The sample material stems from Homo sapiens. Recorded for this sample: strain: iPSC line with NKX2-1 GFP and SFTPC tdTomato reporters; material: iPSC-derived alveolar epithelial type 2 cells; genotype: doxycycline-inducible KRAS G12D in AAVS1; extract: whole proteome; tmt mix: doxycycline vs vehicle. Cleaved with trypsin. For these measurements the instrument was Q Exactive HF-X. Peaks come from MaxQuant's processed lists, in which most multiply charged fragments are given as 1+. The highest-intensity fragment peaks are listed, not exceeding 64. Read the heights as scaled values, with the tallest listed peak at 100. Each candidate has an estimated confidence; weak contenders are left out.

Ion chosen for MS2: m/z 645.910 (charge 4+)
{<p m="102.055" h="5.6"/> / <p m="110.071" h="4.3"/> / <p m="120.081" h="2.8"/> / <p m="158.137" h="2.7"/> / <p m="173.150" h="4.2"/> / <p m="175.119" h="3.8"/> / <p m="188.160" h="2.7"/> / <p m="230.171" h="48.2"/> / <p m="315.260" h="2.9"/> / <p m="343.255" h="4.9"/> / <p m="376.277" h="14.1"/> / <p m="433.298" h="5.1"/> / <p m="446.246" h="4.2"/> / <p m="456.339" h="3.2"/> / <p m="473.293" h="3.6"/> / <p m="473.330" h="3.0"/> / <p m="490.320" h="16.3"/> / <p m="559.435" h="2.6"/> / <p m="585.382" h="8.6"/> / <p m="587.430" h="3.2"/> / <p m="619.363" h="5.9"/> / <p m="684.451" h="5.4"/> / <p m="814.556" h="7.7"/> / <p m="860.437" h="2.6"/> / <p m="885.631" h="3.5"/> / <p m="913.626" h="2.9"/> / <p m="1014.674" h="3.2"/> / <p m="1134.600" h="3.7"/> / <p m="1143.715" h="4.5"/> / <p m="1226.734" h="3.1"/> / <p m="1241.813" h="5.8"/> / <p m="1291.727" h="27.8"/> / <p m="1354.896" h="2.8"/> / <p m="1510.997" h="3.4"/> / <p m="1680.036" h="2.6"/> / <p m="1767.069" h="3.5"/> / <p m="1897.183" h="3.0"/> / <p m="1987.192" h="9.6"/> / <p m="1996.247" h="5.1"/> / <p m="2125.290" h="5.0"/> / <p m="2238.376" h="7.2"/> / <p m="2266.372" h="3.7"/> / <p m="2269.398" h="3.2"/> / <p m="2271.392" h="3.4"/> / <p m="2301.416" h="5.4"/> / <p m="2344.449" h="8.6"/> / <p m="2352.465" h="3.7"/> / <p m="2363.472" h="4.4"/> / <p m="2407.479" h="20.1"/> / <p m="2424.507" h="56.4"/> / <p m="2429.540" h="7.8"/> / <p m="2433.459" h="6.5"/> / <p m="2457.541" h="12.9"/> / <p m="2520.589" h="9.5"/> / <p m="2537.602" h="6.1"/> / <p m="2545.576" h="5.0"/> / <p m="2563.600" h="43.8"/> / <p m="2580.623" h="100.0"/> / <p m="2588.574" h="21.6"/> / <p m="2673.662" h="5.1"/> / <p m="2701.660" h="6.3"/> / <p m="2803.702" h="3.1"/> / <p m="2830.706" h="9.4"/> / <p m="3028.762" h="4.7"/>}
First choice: (+229.16)-LLEVLSGERLPK(+229.16)PTK(+229.16)GR
Probability correct: 0.90
Elemental formula: C108[13C]12H209N28[15N]3O30
Explained intensity: 36%
Bond coverage: 8 of 16
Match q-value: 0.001
Precursor neutral mass: 2579.611 Da
Order not shown by the fragments: L5-E8, P11-G16
Interpreted peaks:
{<p m="102.055" h="5.6"/> imm. E / <p m="110.071" h="4.3"/> ? / <p m="120.081" h="2.8"/> ? / <p m="158.137" h="2.7"/> ? / <p m="173.150" h="4.2"/> ? / <p m="175.119" h="3.8"/> y1 / <p m="188.160" h="2.7"/> ? / <p m="230.171" h="48.2"/> cleaved tag / <p m="315.260" h="2.9"/> a1 / <p m="343.255" h="4.9"/> b1 / <p m="376.277" h="14.1"/> ? / <p m="433.298" h="5.1"/> ? / <p m="446.246" h="4.2"/> ? / <p m="456.339" h="3.2"/> b2 / <p m="473.293" h="3.6"/> ? / <p m="473.330" h="3.0"/> ? / <p m="490.320" h="16.3"/> ? / <p m="559.435" h="2.6"/> ? / <p m="585.382" h="8.6"/> b3 / <p m="587.430" h="3.2"/> ? / <p m="619.363" h="5.9"/> ? / <p m="684.451" h="5.4"/> b4 / <p m="814.556" h="7.7"/> ? / <p m="860.437" h="2.6"/> ? / <p m="885.631" h="3.5"/> ? / <p m="913.626" h="2.9"/> ? / <p m="1014.674" h="3.2"/> ? / <p m="1134.600" h="3.7"/> ? / <p m="1143.715" h="4.5"/> ? / <p m="1226.734" h="3.1"/> b9 / <p m="1241.813" h="5.8"/> y7 / <p m="1291.727" h="27.8"/> ? / <p m="1354.896" h="2.8"/> y8 / <p m="1510.997" h="3.4"/> y9 / <p m="1680.036" h="2.6"/> y11-NH3 / <p m="1767.069" h="3.5"/> y12-NH3 / <p m="1897.183" h="3.0"/> y13 / <p m="1987.192" h="9.6"/> ? / <p m="1996.247" h="5.1"/> y14 / <p m="2125.290" h="5.0"/> y15 / <p m="2238.376" h="7.2"/> y16 / <p m="2266.372" h="3.7"/> ? / <p m="2269.398" h="3.2"/> ? / <p m="2271.392" h="3.4"/> ? / <p m="2301.416" h="5.4"/> ? / <p m="2344.449" h="8.6"/> ? / <p m="2352.465" h="3.7"/> ? / <p m="2363.472" h="4.4"/> ? / <p m="2407.479" h="20.1"/> ? / <p m="2424.507" h="56.4"/> ? / <p m="2429.540" h="7.8"/> ? / <p m="2433.459" h="6.5"/> ? / <p m="2457.541" h="12.9"/> ? / <p m="2520.589" h="9.5"/> ? / <p m="2537.602" h="6.1"/> ? / <p m="2545.576" h="5.0"/> ? / <p m="2563.600" h="43.8"/> ? / <p m="2580.623" h="100.0"/> parent / <p m="2588.574" h="21.6"/> ? / <p m="2673.662" h="5.1"/> ? / <p m="2701.660" h="6.3"/> ? / <p m="2803.702" h="3.1"/> ? / <p m="2830.706" h="9.4"/> ? / <p m="3028.762" h="4.7"/> ?}